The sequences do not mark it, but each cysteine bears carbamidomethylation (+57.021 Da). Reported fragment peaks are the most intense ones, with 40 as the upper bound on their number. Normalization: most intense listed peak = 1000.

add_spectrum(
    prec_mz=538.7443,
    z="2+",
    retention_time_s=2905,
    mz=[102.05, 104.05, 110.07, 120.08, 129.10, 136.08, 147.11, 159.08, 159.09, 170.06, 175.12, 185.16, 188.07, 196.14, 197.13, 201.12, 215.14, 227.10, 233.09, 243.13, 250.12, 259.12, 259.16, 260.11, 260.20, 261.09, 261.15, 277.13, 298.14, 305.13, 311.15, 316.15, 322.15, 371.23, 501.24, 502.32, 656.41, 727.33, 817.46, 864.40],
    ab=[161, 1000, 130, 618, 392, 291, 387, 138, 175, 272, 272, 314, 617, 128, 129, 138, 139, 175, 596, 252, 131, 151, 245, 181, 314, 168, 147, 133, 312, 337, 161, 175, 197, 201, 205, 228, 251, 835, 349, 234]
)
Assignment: WYPEYYR
P(correct): 0.95
Runners-up: none
PTMs: none; Molecular formula: C54H65N11O13; Theoretical neutral mass: 1075.4763 Da; Precursor error: -2.1 ppm; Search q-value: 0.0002
What each peak is:
y5	727.33
imm Y	136.08
y1	175.12
y3	501.24
a2	322.15
imm W	159.09
imm E	102.05

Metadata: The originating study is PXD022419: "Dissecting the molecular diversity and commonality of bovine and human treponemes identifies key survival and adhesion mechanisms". Sample details: material: cell pellet. The proteins underwent trypsin digestion. Run on Q Exactive.